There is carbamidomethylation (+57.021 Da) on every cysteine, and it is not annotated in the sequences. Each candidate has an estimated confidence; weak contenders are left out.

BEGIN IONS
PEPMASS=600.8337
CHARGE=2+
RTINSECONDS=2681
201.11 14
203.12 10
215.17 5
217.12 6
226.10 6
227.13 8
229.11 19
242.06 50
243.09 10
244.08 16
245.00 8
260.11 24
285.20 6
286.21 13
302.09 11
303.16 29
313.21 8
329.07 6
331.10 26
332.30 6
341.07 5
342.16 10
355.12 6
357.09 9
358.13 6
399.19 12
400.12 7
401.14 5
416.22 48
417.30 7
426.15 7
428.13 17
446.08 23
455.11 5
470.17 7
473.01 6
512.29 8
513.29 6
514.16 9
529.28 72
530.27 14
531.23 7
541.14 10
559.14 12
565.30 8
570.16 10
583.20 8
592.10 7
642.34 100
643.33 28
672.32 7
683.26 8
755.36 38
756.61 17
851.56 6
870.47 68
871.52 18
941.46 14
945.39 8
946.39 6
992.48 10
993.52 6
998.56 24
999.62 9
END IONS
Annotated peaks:
- 303.16: y2 +QR
- 416.22: y3 +L
- 529.28: y4 +L
- 642.34: y5 +L
- 755.36: y6 +I
- 870.47: y7 +D
- 941.46: y8 +A
- 998.56: y9 +G
- 203.12: b2 +DS
- 260.11: b3 +G
- 331.10: b4 +A
- 446.08: b5 +D
- 559.14: b6 +I
- 672.32: b7 +L
- 285.20: y2-H2O
- 399.19: y3-NH3
- 512.29: y4-NH3
- 242.06: b3-H2O
- 428.13: b5-H2O
- 541.14: b6-H2O
- 417.30: y3 isotope
- 530.27: y4 isotope
- 643.33: y5 isotope
- 871.52: y7 isotope
- 999.62: y9 isotope
Shortlist: {"DSGADILLLQR": "firm"}
Chemical formula: C51H89N15O18
Monoisotopic mass: 1199.6510 Da
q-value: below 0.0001
Protein: Plipastatin synthase subunit A (ppsA, P39845)
Observed mass: 1199.653 Da

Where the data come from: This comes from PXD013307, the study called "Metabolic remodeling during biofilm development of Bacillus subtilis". The sample comes from Bacillus subtilis subsp. subtilis NCIB 3610 = ATCC 6051 = DSM 10. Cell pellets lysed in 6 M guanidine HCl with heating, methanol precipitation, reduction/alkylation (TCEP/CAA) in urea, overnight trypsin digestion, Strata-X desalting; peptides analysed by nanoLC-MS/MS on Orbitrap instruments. Conditions of this sample: strain: NCIB 3610; material: pellicle biofilm cells; time: 28 h. Peptides were generated by digestion with trypsin. Fragmentation: HCD. Low-resolution MS/MS; allow 0.5 m/z on fragment masses.